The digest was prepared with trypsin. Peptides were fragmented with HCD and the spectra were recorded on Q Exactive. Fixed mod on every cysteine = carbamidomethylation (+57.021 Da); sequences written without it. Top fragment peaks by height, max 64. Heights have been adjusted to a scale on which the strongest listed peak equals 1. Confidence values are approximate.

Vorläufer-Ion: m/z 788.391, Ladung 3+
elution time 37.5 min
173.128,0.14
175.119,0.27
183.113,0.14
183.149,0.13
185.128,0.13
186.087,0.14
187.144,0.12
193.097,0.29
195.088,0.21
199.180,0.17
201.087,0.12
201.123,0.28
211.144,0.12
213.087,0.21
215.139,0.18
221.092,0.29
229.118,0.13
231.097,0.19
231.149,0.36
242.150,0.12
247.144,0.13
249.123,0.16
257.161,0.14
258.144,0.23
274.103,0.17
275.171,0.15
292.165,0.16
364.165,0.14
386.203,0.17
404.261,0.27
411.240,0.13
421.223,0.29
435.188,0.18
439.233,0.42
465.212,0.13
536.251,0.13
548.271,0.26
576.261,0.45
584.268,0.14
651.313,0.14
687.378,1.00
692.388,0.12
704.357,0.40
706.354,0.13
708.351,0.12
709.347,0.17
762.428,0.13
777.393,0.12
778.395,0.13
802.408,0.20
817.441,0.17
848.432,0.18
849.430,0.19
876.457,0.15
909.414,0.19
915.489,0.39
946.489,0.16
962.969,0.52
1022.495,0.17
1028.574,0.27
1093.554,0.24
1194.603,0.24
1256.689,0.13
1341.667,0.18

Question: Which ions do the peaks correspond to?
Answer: 257.161 = y2-H2O | 258.144 = y2-NH3 | 275.171 = y2 | 292.165 = b2 | 386.203 = y3-H2O | 411.240 = a3 | 421.223 = b3-H2O | 439.233 = b3 | 576.261 = y5 | 651.313 = b5 | 704.357 = y6 | 709.347 = b13++ | 817.441 = y7 | 909.414 = b9 | 946.489 = y8 | 962.969 = y18++ | 1022.495 = b10 | 1093.554 = y9 | 1194.603 = y10 | 1341.667 = y11

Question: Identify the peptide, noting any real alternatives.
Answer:
  KYFPN[Deamidated]GGGSIFTFEIKGDEQK (good)

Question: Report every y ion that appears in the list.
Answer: y2, y5, y6, y7, y8, y9, y10, y11 and y18.

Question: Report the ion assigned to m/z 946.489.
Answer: The peak at m/z 946.489 is assigned to y8, which represents the last 8 residues (EIKGDEQK), charge 1+.